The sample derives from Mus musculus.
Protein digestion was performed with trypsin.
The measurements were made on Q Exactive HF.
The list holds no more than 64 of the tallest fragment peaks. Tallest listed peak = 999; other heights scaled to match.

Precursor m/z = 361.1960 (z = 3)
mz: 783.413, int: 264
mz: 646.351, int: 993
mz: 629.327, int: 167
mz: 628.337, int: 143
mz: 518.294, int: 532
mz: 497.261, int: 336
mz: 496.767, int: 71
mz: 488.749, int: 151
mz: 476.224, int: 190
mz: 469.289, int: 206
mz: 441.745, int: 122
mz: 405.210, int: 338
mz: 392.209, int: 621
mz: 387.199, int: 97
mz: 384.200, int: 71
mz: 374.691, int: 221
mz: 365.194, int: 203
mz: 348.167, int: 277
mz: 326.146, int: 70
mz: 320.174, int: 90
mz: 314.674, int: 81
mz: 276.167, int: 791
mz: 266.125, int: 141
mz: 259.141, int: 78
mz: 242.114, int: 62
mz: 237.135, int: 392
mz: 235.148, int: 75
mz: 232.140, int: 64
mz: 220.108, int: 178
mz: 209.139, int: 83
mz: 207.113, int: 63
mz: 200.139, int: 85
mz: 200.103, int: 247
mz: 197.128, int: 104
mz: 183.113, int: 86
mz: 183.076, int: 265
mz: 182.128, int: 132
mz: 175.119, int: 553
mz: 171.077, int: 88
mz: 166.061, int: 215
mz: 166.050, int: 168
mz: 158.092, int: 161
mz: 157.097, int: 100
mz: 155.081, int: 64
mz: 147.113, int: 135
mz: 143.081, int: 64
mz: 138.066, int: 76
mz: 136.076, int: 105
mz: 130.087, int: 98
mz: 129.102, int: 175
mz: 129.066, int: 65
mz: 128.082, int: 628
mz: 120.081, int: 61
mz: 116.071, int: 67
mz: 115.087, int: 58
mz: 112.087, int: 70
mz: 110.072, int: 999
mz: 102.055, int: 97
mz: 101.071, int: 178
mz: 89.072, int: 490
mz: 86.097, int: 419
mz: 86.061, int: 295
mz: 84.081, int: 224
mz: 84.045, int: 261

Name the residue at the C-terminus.
Arginine, symbol R.

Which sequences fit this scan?
AQVHQLETR
Chance of being right: 0.99
Could also be: none

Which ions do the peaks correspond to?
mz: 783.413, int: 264 [y6]
mz: 646.351, int: 993 [y5]
mz: 629.327, int: 167 [y5-NH3]
mz: 628.337, int: 143 [y5-H2O]
mz: 518.294, int: 532 [y4]
mz: 497.261, int: 336 [y8-NH3²⁺]
mz: 496.767, int: 71 [y8-H2O²⁺]
mz: 488.749, int: 151 [none]
mz: 476.224, int: 190 [none]
mz: 469.289, int: 206 [none]
mz: 441.745, int: 122 [y7²⁺]
mz: 405.210, int: 338 [y3]
mz: 392.209, int: 621 [y6²⁺]
mz: 387.199, int: 97 [y3-H2O]
mz: 384.200, int: 71 [none]
mz: 374.691, int: 221 [none]
mz: 365.194, int: 203 [QVH internal]
mz: 348.167, int: 277 [none]
mz: 326.146, int: 70 [none]
mz: 320.174, int: 90 [none]
mz: 314.674, int: 81 [y5-H2O²⁺]
mz: 276.167, int: 791 [y2]
mz: 266.125, int: 141 [HQ internal]
mz: 259.141, int: 78 [y2-NH3]
mz: 242.114, int: 62 [none]
mz: 237.135, int: 392 [VH internal]
mz: 235.148, int: 75 [none]
mz: 232.140, int: 64 [none]
mz: 220.108, int: 178 [none]
mz: 209.139, int: 83 [VH-CO internal]
mz: 207.113, int: 63 [none]
mz: 200.139, int: 85 [none]
mz: 200.103, int: 247 [b2]
mz: 197.128, int: 104 [none]
mz: 183.113, int: 86 [none]
mz: 183.076, int: 265 [b2-NH3]
mz: 182.128, int: 132 [none]
mz: 175.119, int: 553 [y1]
mz: 171.077, int: 88 [none]
mz: 166.061, int: 215 [none]
mz: 166.050, int: 168 [none]
mz: 158.092, int: 161 [y1-NH3]
mz: 157.097, int: 100 [none]
mz: 155.081, int: 64 [none]
mz: 147.113, int: 135 [none]
mz: 143.081, int: 64 [none]
mz: 138.066, int: 76 [none]
mz: 136.076, int: 105 [none]
mz: 130.087, int: 98 [none]
mz: 129.102, int: 175 [none]
mz: 129.066, int: 65 [none]
mz: 128.082, int: 628 [none]
mz: 120.081, int: 61 [none]
mz: 116.071, int: 67 [none]
mz: 115.087, int: 58 [none]
mz: 112.087, int: 70 [immonium R-NH3]
mz: 110.072, int: 999 [immonium H]
mz: 102.055, int: 97 [immonium E]
mz: 101.071, int: 178 [immonium Q]
mz: 89.072, int: 490 [none]
mz: 86.097, int: 419 [immonium L/I]
mz: 86.061, int: 295 [none]
mz: 84.081, int: 224 [none]
mz: 84.045, int: 261 [immonium E-H2O]